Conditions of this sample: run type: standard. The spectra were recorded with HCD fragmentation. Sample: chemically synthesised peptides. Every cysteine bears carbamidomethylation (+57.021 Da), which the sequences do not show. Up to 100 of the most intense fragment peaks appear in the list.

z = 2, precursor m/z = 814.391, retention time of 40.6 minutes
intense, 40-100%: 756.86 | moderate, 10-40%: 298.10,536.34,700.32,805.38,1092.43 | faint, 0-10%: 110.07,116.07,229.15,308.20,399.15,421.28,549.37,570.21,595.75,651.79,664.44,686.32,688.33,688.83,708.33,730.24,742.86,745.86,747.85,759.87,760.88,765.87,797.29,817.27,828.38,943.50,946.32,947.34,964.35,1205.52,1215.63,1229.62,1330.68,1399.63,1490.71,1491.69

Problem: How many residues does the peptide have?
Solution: 14 residues long.

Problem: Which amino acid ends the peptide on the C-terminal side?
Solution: Proline (P)

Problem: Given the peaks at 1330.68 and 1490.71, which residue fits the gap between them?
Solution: The step is 160.03; cysteine (C) with carbamidomethylation has residue mass 160.03 and matches it.

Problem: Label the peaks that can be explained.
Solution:
116.07: y1 +P
229.15: y2 +L
536.34: y5 +PPL
664.44: y6 +K
1229.62: y11
1330.68: y12 +T
1490.71: y13 +C
745.86: y13²⁺
298.10: b2 +HC
399.15: b3 +T
570.21: b5 +GN
730.24: b6 +C
817.27: b7 +S
964.35: b8 +F
1092.43: b9 +K
1399.63: b12 +PPL
700.32: b12²⁺
756.86: b13²⁺ +L
421.28: y4-H2O
946.32: b8-H2O
747.85: b13-H2O²⁺
805.38: p-H2O²⁺
308.20: int(PPL)
110.07: H immonium

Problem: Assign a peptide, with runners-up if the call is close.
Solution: HCTGNCSFKPPLLP (0.99)